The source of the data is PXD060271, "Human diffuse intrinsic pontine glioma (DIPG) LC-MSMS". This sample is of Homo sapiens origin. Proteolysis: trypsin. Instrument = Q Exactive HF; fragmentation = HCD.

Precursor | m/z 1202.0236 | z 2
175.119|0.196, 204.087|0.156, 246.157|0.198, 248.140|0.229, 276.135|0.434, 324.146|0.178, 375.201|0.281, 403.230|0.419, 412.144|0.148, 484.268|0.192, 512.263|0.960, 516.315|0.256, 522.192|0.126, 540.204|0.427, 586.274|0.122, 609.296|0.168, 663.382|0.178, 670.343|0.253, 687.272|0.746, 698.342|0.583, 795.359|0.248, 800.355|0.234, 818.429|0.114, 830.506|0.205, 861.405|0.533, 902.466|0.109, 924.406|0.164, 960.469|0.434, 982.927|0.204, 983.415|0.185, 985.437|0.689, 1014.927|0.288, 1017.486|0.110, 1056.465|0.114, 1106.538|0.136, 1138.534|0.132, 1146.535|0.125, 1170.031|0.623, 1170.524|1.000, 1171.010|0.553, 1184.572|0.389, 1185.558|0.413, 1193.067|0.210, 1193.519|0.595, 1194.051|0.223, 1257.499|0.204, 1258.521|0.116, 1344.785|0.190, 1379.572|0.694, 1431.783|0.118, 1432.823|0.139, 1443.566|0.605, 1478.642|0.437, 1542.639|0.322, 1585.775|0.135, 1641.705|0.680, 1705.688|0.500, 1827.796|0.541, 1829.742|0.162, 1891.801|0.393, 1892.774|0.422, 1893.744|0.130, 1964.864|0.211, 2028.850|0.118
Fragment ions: 175.12 y_1, 246.16 y_2, 248.14 a_2, 276.14 b_2, 375.20 b_3, 484.27 a_4, 512.26 b_4, 586.27 internal VHWY, 609.30 y_5, 670.34 a_5, 698.34 b_5, 795.36 y_7, 861.41 b_6, 924.41 y_8, 960.47 b_7, 1014.93 b_17^2, 1017.49 b_8, 1146.54 b_9, 1185.56 b_10-H2O, 1193.52 p-NH3^2, 1257.50 y_11, 1379.57 y_13-CH4SO, 1443.57 y_13, 1478.64 y_14-CH4SO, 1542.64 y_14, 1641.71 y_15-CH4SO, 1705.69 y_15, 1891.80 y_16, 2028.85 b_17
Potential peptides:
1) (+57.02)-AFVHWYVGEGM(+15.99)EEGEFSEAR - 70%
2) none of these - 30%